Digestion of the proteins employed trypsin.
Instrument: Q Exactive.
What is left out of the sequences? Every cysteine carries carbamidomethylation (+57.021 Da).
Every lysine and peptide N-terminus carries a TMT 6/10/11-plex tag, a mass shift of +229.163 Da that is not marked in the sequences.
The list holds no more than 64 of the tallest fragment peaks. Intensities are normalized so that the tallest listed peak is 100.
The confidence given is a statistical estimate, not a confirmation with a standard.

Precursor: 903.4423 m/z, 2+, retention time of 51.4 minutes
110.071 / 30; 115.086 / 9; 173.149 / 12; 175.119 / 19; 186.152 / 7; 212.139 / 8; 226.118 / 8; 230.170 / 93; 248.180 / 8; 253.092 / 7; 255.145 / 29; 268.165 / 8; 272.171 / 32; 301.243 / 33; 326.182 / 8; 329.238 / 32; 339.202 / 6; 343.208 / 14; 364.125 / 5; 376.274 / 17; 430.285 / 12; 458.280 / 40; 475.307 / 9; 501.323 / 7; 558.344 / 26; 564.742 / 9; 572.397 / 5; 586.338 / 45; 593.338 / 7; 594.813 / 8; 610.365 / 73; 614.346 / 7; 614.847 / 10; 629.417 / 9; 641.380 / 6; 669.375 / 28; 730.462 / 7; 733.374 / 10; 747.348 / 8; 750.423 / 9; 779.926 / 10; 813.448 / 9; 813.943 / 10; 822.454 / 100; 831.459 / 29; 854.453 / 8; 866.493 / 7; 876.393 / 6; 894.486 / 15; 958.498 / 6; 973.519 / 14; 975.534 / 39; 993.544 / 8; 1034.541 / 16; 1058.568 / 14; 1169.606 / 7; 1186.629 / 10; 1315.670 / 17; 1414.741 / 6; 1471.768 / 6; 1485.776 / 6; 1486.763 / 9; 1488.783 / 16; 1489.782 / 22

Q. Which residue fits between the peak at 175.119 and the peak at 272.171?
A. The gap comes to 97.052. The residue that fits is proline (P), residue mass 97.053.

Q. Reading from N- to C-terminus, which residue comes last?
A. R = arginine.

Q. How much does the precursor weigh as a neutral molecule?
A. 1804.870 Da. Working: subtract the proton mass 1.00728 from the m/z, then multiply by 2.

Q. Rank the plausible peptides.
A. VEQM[+15.9949]PQAS[+79.9663]PGLAPR
Confidence: 0.99
Next best: -

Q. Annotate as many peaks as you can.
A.
mz,ion
175.119,y1
230.170,whole tag
255.145,y2-NH3
268.165,internal PGL
272.171,y2
301.243,a1
326.182,y3-NH3
329.238,b1
339.202,internal PGLA
343.208,y3
430.285,a2
458.280,b2
558.344,a3
586.338,b3
593.338,y6-NH3
610.365,y6
669.375,b4-CH4SO
733.374,b4
750.423,y8-H3PO4
854.453,precursor-H3PO4^2
894.486,b6-CH4SO
975.534,y10-H3PO4

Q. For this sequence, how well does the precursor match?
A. Theoretical m/z 903.4446; mass error -2.5 ppm.

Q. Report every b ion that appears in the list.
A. b1, b2, b3 and b4.

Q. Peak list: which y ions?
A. y1, y2, y3 and y6.

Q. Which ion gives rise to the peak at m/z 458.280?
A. The ion observed at m/z 458.280 is b2. It represents the first 2 residues (VE), charge 1+.